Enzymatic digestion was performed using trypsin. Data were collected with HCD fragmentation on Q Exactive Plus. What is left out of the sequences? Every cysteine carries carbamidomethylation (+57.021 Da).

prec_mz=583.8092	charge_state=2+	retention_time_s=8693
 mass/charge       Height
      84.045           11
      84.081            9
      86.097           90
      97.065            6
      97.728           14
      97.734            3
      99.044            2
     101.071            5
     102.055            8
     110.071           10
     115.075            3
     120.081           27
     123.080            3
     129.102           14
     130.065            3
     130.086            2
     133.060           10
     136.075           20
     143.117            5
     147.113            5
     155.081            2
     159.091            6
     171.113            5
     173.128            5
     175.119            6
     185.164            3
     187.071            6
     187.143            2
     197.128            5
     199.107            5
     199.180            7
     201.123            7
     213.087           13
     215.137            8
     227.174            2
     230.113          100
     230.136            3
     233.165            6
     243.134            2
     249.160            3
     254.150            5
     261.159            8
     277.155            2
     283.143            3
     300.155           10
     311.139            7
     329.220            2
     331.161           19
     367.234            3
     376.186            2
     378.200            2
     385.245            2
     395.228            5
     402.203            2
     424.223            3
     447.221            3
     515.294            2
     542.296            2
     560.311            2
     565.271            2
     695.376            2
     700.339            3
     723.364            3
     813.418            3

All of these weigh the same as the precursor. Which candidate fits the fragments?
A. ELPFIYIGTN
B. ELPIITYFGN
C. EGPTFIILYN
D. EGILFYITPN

D (EGILFYITPN).

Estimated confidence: 99%
Labelled peaks:
  133.060 y(1) +N
  230.113 y(2) +P
  331.161 y(3) +T
  187.071 b(2) +EG
  300.155 b(3) +I
  560.311 b(5) +LF
  723.364 b(6) +Y
  213.087 y(2)-NH3
  395.228 b(4)-H2O
  542.296 b(5)-H2O
  102.055 a(1)
  695.376 a(6)
  143.117 int(GI-CO)
  171.113 int(GI)
  187.143 int(IT-CO)
  197.128 int(IT-H2O)
  199.107 int(TP)
  199.180 int(IL-CO)
  215.137 int(IT)
  227.174 int(IL)
  233.165 int(LF-CO)
  249.160 int(YI-CO)
  261.159 int(LF)
  277.155 int(YI)
  283.143 int(FY-CO)
  311.139 int(FY)
  378.200 int(YIT)
  424.223 int(LFY)
  84.045 imm E-H2O
  86.097 imm L/I
  120.081 imm F
  136.075 imm Y